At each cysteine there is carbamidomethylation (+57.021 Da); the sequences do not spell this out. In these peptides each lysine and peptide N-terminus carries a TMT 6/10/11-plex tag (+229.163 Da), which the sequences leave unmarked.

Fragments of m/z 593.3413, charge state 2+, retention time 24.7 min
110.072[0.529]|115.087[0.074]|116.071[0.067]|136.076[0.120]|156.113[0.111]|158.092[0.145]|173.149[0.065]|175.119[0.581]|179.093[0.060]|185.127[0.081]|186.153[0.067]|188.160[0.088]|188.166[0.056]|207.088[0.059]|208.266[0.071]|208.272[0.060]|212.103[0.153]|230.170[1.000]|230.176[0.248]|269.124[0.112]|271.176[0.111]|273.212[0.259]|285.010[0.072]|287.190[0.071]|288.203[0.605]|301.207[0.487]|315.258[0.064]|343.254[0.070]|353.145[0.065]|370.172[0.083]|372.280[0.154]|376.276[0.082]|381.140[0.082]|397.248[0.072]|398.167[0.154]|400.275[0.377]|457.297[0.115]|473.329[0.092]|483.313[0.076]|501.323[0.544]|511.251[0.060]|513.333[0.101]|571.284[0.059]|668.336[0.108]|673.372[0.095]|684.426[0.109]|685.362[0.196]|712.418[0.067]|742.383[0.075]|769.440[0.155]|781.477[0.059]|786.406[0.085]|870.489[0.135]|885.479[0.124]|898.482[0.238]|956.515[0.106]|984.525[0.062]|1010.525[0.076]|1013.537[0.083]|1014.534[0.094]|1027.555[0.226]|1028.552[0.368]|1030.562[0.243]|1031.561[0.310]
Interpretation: AVTPNGEIR
Probability correct: 99%
Mods: only the fixed ones
Chemical formula: C48[13C]4H89N14[15N]O16
Calculated mass: 1184.6716 Da
Error: -3.0 ppm
Share of listed intensity explained: 59%
Source protein: Arf-GAP with Rho-GAP domain, ANK repeat and PH domain-containing protein 1 (ARAP1, Q96P48)
Residues: 789-797
Organism: Homo sapiens
Order not fixed by the main ion series: P4-N5
Explained peaks: [(175.119, "y_1"), (288.203, "y_2"), (685.362, "y_6"), (786.406, "y_7"), (885.479, "y_8"), (301.207, "b_1"), (400.275, "b_2"), (501.323, "b_3"), (712.418, "b_5"), (769.440, "b_6"), (898.482, "b_7"), (158.092, "y_1-NH3"), (271.176, "y_2-NH3"), (571.284, "y_5-NH3"), (668.336, "y_6-NH3"), (483.313, "b_3-H2O"), (273.212, "a_1"), (372.280, "a_2"), (473.329, "a_3"), (684.426, "a_5"), (870.489, "a_7"), (212.103, "internal-PN"), (269.124, "internal-PNG"), (370.172, "internal-TPNG"), (398.167, "internal-PNGE"), (511.251, "internal-PNGEI"), (230.170, "tag ion")]

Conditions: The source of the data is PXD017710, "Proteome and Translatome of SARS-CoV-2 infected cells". Species of origin: Homo sapiens. Experimental condition: run type: fraction series; material: cells; fraction: 3. Cleavage enzyme: trypsin. The instrument in this experiment was Q Exactive HF; ions were fragmented by HCD.